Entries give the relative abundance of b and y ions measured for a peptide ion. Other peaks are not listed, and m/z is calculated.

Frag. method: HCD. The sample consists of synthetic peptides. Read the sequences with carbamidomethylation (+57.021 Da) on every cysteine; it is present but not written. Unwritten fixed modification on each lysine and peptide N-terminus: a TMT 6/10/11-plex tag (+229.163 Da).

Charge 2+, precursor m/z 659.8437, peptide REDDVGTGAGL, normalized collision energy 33
132.102 ... 16 y(1), 189.123 ... 46 y(2), 260.160 ... 9 y(3), 317.182 ... 8 y(4), 386.271 ... 5 b(1),
418.230 ... 7 y(5), 422.722 ... 11 b(5)²⁺, 451.232 ... 11 b(6)²⁺, 475.251 ... 7 y(6), 501.756 ... 17 b(7)²⁺,
515.314 ... 3 b(2), 530.267 ... 78 b(8)²⁺, 565.786 ... 100 b(9)²⁺, 574.320 ... 13 y(7), 594.296 ... 75 b(10)²⁺,
630.341 ... 22 b(3), 689.346 ... 3 y(8), 745.368 ... 31 b(4), 844.436 ... 7 b(5), 901.458 ... 6 b(6),
1002.505 ... 5 b(7), 1059.527 ... 8 b(8), 1130.564 ... 7 b(9), 1187.585 ... 5 b(10)

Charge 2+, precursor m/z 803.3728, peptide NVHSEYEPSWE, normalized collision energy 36
148.060 ... 4 y(1), 334.140 ... 64 y(2), 344.213 ... 38 b(1), 398.711 ... 100 b(5)²⁺, 421.172 ... 11 y(3),
443.282 ... 74 b(2), 480.243 ... 55 b(6)²⁺, 518.225 ... 58 y(4), 544.764 ... 94 b(7)²⁺, 580.340 ... 77 b(3),
593.291 ... 23 b(8)²⁺, 636.807 ... 6 b(9)²⁺, 647.267 ... 2 y(5), 667.372 ... 34 b(4), 796.415 ... 77 b(5),
959.478 ... 52 b(6), 1088.521 ... 72 b(7), 1185.574 ... 2 b(8), 1272.606 ... 3 b(9)

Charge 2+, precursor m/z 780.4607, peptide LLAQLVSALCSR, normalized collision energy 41
175.119 ... 29 y(1), 262.151 ... 13 y(2), 343.254 ... 100 b(1), 422.182 ... 8 y(3), 453.247 ... 3 y(8)²⁺,
456.338 ... 57 b(2), 527.375 ... 42 b(3), 535.266 ... 8 y(4), 606.303 ... 10 y(5), 655.434 ... 77 b(4),
693.335 ... 21 y(6), 768.518 ... 45 b(5), 792.403 ... 23 y(7), 867.586 ... 18 b(6), 905.487 ... 21 y(8),
954.619 ... 13 b(7), 1025.656 ... 6 b(8), 1033.546 ... 21 y(9), 1104.583 ... 41 y(10), 1138.740 ... 3 b(9),
1217.667 ... 41 y(11)

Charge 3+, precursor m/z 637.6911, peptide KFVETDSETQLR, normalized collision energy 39
175.119 ... 92 y(1), 288.203 ... 13 y(2), 294.218 ... 52 b(1)²⁺, 367.752 ... 70 b(2)²⁺, 416.262 ... 8 y(3),
417.286 ... 50 b(3)²⁺, 481.807 ... 51 b(4)²⁺, 517.309 ... 40 y(4), 532.331 ... 13 b(5)²⁺, 587.428 ... 9 b(1),
589.845 ... 100 b(6)²⁺, 633.361 ... 36 b(7)²⁺, 646.352 ... 7 y(5), 697.882 ... 40 b(8)²⁺, 733.384 ... 63 y(6),
748.406 ... 15 b(9)²⁺, 812.435 ... 7 b(10)²⁺, 833.565 ... 3 b(3), 848.411 ... 12 y(7), 868.977 ... 7 b(11)²⁺,
949.458 ... 19 y(8), 962.608 ... 3 b(4), 1078.501 ... 18 y(9), 1177.570 ... 7 y(10), 1324.638 ... 9 y(11)

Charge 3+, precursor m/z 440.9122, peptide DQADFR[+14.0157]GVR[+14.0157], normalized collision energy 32
189.135 ... 4 y(1), 331.708 ... 100 y(5)²⁺, 345.197 ... 1 b(1), 345.224 ... 3 y(3), 473.256 ... 2 b(2),
488.770 ... 2 y(8)²⁺, 544.293 ... 1 b(3), 659.320 ... 16 b(4)

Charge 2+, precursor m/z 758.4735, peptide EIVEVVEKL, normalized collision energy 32
359.213 ... 100 b(1), 472.297 ... 84 b(2), 473.295 ... 10 y(6)²⁺, 489.360 ... 55 y(2), 571.365 ... 58 b(3),
618.402 ... 42 y(3), 692.926 ... 97 b(8)²⁺, 700.408 ... 71 b(4), 717.471 ... 54 y(4), 799.476 ... 55 b(5),
816.539 ... 42 y(5), 898.545 ... 29 b(6), 945.582 ... 44 y(6), 1027.587 ... 26 b(7), 1044.650 ... 48 y(7),
1157.734 ... 31 y(8)

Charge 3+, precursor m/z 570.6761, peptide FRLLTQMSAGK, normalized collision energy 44
252.671 ... 2 y(3)²⁺, 267.173 ... 43 b(2)²⁺, 323.716 ... 8 b(3)²⁺, 376.276 ... 37 y(1), 377.239 ... 15 b(1),
380.258 ... 8 b(4)²⁺, 430.781 ... 18 b(5)²⁺, 433.297 ... 100 y(2), 494.811 ... 48 b(6)²⁺, 504.334 ... 61 y(3),
533.340 ... 10 b(2), 560.331 ... 13 b(7)²⁺, 589.344 ... 3 y(9)²⁺, 591.366 ... 81 y(4), 603.847 ... 15 b(8)²⁺,
639.366 ... 3 b(9)²⁺, 646.424 ... 3 b(3), 667.876 ... 5 b(10)²⁺, 722.407 ... 28 y(5), 759.508 ... 3 b(4),
850.465 ... 5 y(6), 860.556 ... 10 b(5), 951.513 ... 5 y(7), 988.614 ... 9 b(6), 1064.597 ... 2 y(8),
1119.655 ... 2 b(7), 1177.681 ... 3 y(9), 1206.687 ... 3 b(8), 1277.724 ... 1 b(9), 1334.745 ... 2 b(10)

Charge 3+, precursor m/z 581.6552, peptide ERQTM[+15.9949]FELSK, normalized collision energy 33
376.276 ... 40 y(1), 463.308 ... 100 y(2), 576.392 ... 80 y(3), 584.287 ... 40 b(7)²⁺, 705.434 ... 20 y(4)

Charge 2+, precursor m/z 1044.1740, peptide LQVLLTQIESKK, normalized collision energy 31
343.254 ... 50 b(1), 376.276 ... 50 y(1), 471.313 ... 50 b(2), 570.381 ... 100 b(3), 683.465 ... 100 b(4),
796.549 ... 100 b(5), 820.566 ... 50 y(3), 1062.692 ... 50 y(5), 1190.751 ... 50 y(6), 1291.799 ... 100 y(7),
1404.883 ... 50 y(8), 1517.967 ... 50 y(9)

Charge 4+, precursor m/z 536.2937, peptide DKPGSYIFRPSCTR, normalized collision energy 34
175.119 ... 21 y(1), 276.167 ... 3 y(2), 310.645 ... 14 y(5)²⁺, 345.197 ... 29 b(1), 351.731 ... 34 b(2)²⁺,
388.695 ... 3 y(6)²⁺, 428.768 ... 7 b(4)²⁺, 436.197 ... 4 y(3), 472.284 ... 35 b(5)²⁺, 508.298 ... 62 b(9)³⁺,
518.771 ... 7 y(8)²⁺, 523.229 ... 7 y(4), 553.816 ... 96 b(6)²⁺, 569.659 ... 5 b(11)³⁺, 599.993 ... 64 y(13)³⁺,
610.358 ... 65 b(7)²⁺, 620.282 ... 100 y(5), 623.003 ... 15 b(12)³⁺, 643.819 ... 4 y(10)²⁺, 656.685 ... 31 b(13)³⁺,
672.330 ... 14 y(11)²⁺, 683.892 ... 15 b(8)²⁺, 720.856 ... 42 y(12)²⁺